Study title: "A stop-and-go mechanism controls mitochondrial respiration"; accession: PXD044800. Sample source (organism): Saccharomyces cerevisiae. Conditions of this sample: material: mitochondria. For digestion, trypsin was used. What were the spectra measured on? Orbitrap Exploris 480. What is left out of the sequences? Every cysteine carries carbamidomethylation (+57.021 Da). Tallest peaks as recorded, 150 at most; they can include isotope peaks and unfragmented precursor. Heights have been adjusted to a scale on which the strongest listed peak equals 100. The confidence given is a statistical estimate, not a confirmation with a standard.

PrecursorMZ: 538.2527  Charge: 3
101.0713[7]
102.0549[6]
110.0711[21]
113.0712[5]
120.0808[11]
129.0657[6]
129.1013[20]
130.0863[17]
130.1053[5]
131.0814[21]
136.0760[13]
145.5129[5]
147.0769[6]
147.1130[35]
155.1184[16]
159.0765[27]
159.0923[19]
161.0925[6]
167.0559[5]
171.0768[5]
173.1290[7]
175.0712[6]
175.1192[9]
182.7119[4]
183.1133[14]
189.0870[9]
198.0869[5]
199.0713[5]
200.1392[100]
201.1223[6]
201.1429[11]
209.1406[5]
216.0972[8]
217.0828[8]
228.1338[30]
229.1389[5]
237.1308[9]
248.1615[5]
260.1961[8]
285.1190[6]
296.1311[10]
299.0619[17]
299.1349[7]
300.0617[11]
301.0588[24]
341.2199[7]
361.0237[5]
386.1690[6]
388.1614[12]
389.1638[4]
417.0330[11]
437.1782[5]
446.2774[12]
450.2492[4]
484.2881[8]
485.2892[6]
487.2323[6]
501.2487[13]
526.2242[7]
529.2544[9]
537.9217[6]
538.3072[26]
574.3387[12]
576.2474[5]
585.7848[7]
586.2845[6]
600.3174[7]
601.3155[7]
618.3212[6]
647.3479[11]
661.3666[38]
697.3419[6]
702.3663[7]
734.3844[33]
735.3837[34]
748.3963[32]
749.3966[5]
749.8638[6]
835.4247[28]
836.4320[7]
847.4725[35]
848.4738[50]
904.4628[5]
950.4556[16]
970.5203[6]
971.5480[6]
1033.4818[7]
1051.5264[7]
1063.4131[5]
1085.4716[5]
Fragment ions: 147.1130 is y1 +K | 260.1961 is y2 +L | 446.2774 is y3 +W | 574.3387 is y4 +Q | 661.3666 is y5 +S | 748.3963 is y6 +S | 835.4247 is y7 +S | 950.4556 is y8 +D | 159.0765 is b2 +AS | 129.1013 is y1-18 | 130.0863 is y1-17 | 1033.4818 is y9-18 | 299.1349 is b4-18 | 131.0814 is a2 | 198.0869 is int. GTG-18 | 216.0972 is int. GTG | 101.0713 is imm(Q) | 159.0923 is imm(W) | 130.1053 is y1-18 isotope | 749.3966 is y6 isotope | 836.4320 is y7 isotope
Top hit: ASTGTGSTDSSSQWLK
Match probability: 98%
Could also be: -
Precursor error: -0.9 ppm
Cleavages seen: 9 of 15
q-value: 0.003
From protein: D-lactate dehydrogenase [cytochrome] 1, mitochondrial (DLD1, P32891)
Protein's organism: Saccharomyces cerevisiae
Cleavage: one end was not made by the enzyme
Residues whose order the peaks leave open: A1-S2, T3-T8